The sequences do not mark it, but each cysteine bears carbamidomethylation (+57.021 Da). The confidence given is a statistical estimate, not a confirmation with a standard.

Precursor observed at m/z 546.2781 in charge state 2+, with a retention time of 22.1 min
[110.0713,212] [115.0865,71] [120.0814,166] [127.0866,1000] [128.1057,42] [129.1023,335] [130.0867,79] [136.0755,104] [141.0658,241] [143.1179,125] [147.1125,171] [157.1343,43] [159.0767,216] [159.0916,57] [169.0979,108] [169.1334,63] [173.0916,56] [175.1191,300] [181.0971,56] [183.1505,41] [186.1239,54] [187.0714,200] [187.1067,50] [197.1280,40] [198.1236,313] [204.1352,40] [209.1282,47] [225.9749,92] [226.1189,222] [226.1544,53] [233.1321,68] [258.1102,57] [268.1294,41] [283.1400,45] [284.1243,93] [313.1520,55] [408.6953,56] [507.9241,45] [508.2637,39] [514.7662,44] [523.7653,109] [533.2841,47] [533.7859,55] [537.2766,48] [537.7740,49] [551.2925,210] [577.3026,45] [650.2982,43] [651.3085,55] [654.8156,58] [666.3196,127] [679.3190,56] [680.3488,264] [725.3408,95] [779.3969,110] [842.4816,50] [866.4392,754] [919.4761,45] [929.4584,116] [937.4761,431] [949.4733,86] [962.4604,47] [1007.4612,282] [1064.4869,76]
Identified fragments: 175.1191 = y1 | 551.2925 = y4 | 779.3969 = y6 | 866.4392 = y7 | 169.0979 = b2 | 226.1189 = b3 | 313.1520 = b4 | 533.2841 = y4-H2O | 198.1236 = a3 | 537.2766 = p-H2O^2 | 537.7740 = p-NH3^2 | 136.0755 = imm(Y)
Proposed sequence: APGSVEVYNR - 99%
Formula: C47H74N14O16
Precursor mass error: +0.8 ppm
Bonds covered: 5 of 9
From protein: DNA-dependent protein kinase catalytic subunit (SMAX5B_001553, A0A2U9D233)
Protein positions: 3815-3824
Taxon: Scophthalmus maximus
Neutral mass: 1090.542 Da

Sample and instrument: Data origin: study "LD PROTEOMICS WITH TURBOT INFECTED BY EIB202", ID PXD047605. Source organism: Scophthalmus maximus. Sample details: material: liver lipid droplets; time: 48 hours post-injection; treatment: PBS injection (control). The proteins were cleaved with trypsin. The fragmentation method was HCD, and the measurements were made on Q Exactive HF.